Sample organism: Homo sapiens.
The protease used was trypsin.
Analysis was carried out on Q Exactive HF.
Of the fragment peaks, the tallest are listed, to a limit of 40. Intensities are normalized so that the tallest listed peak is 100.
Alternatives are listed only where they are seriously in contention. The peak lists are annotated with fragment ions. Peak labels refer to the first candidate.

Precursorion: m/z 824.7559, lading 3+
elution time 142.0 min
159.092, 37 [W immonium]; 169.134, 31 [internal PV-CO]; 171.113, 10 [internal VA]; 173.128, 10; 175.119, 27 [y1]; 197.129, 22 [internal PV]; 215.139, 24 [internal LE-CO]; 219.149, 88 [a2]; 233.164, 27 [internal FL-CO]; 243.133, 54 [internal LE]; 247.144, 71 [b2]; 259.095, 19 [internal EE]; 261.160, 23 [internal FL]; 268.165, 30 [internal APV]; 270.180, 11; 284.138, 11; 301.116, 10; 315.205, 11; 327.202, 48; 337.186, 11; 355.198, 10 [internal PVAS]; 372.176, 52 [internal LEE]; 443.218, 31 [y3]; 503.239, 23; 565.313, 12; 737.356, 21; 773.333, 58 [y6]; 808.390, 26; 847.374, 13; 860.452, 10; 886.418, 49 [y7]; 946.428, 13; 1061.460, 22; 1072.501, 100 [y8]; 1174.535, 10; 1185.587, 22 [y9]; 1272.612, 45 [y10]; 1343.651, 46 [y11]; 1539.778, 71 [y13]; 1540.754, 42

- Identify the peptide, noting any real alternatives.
  VFLEELMAPVASIWLSQDMHR
Estimated probability: 99%
Could also be: none found